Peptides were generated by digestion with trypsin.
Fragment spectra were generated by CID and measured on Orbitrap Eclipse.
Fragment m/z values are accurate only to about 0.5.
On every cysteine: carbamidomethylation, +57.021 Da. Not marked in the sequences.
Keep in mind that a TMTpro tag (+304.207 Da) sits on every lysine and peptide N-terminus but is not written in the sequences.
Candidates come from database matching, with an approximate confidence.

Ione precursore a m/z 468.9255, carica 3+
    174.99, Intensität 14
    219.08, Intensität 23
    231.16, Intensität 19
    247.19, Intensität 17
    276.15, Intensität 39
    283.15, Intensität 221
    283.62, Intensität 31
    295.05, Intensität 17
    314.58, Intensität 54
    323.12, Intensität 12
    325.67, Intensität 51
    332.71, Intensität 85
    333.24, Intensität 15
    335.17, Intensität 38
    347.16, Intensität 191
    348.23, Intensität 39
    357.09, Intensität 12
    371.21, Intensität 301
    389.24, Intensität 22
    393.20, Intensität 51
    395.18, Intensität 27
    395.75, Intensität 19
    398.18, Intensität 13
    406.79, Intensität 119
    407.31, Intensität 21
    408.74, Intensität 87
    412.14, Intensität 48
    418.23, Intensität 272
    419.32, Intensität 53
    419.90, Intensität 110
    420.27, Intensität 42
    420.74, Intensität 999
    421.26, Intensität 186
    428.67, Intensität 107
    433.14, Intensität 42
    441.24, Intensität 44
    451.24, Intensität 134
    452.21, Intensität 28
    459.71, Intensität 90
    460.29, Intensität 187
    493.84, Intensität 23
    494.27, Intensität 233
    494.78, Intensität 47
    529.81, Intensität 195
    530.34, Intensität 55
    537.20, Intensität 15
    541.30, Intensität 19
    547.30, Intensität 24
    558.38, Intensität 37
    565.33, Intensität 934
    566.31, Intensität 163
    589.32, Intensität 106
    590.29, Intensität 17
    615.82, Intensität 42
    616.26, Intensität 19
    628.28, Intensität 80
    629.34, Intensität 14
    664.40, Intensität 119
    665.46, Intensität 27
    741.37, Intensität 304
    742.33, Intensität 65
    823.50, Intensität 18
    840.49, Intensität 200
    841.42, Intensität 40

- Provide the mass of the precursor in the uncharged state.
  The calculation (m/z − 1.00728) × 3 returns 1403.755 Da.

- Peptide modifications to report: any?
  The answer is no.

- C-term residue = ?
  Arginine, i.e. R.

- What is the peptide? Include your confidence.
  #1 YCLVFAATR: secure

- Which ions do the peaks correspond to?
  - y2, 276.15
- y5^2+, 283.15
- y6^2+, 332.71
- y3, 347.16
- b3^2+, 371.21
- y7^2+, 389.24
- y4, 418.23
- y4 M+1, 419.32
- b4^2+, 420.74
- y8-18^2+, 460.29
- b5^2+, 494.27
- b6^2+, 529.81
- y5-18, 547.30
- y5 or b7^2+, 565.33
- b8^2+, 615.82
- b2, 628.28
- b2 M+1, 629.34
- y6, 664.40
- y6 M+1, 665.46
- b3, 741.37
- b3 M+1, 742.33
- b4, 840.49
- b4 M+1, 841.42

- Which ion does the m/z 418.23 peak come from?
  For m/z 418.23, the assignment is y4: the last 4 residues (AATR), charge 1+.

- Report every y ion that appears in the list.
  y2, y3, y4, y5, y6 and y7.

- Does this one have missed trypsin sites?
  Missed cleavages: none.